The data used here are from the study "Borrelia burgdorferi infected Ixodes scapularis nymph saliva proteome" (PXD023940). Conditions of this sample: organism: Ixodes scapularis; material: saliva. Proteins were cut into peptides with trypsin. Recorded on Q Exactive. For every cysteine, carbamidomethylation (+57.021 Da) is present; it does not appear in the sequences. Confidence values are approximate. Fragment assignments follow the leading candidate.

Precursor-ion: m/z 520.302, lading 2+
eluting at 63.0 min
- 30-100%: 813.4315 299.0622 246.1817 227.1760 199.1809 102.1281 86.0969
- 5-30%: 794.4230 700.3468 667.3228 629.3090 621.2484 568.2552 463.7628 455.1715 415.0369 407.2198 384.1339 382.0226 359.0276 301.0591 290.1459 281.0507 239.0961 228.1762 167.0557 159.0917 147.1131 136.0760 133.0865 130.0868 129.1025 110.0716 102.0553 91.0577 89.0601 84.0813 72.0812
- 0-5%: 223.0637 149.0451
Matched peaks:
- y1 +K, 147.1131
- y2 +V, 246.1817
- y5 +HMD, 629.3090
- y6 +A, 700.3468
- y7 +L, 813.4315
- y7²⁺, 407.2198
- y8²⁺ +L, 463.7628
- b2 +LL, 227.1760
- b7, 794.4230
- y1-H2O, 129.1025
- y1-NH3, 130.0868
- a2, 199.1809
- int HMD, 384.1339
- int AHMD, 455.1715
- immonium V, 72.0812
- immonium K-NH3, 84.0813
- immonium L/I, 86.0969
- immonium H, 110.0716
Possible sequences:
  LLLAHMDVK (prob. 99%)
Mods: none
Elemental formula: C47H82N12O12S
Intensity explained: 57%
Protein match: Glutathione S-transferase (8040897, B7QGH2)
Protein positions: 19-27
Species: Ixodes scapularis
Observed mass: 1038.589 Da
Order not fixed by the main ion series: H5-D7